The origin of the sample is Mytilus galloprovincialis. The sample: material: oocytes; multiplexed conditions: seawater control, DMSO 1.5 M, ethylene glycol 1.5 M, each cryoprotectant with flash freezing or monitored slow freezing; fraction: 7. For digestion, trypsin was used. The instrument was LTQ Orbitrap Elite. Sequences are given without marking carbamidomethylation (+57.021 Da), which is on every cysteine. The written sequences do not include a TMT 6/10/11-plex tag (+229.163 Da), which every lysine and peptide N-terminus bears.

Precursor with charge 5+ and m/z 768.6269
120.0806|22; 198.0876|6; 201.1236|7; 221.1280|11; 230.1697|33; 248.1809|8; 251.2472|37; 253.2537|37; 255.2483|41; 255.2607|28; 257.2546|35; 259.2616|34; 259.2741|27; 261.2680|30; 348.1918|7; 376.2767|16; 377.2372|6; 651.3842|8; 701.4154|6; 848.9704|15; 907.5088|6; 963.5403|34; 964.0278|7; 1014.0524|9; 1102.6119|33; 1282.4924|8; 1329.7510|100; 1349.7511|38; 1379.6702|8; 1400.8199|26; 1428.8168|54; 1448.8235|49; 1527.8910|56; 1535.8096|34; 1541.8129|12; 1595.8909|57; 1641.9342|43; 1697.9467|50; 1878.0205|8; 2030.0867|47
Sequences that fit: {"KRDEDLNVVNTATDITFVMVRPNTQFK": "99%"}
Modified residues: only the fixed ones
Theoretical neutral mass: 3838.1020 Da
Error: -1.0 ppm
Intensity explained: 61%
Bond coverage: 13 of 26
Protein's organism: Mytilus galloprovincialis
Measured neutral mass: 3838.098 Da
Fragment matches: 120.0806 (imm F), 230.1697 (intact tag), 348.1918 (internal TFV), 376.2767 (y1), 848.9704 (y12(2+)), 907.5088 (b12(2+)), 963.5403 (y6), 1102.6119 (b5), 1329.7510 (b7), 1349.7511 (y9), 1400.8199 (a8), 1428.8168 (b8), 1448.8235 (y10), 1527.8910 (b9), 1535.8096 (b23-NH3(2+)), 1595.8909 (y11), 1641.9342 (b10), 2030.0867 (b14)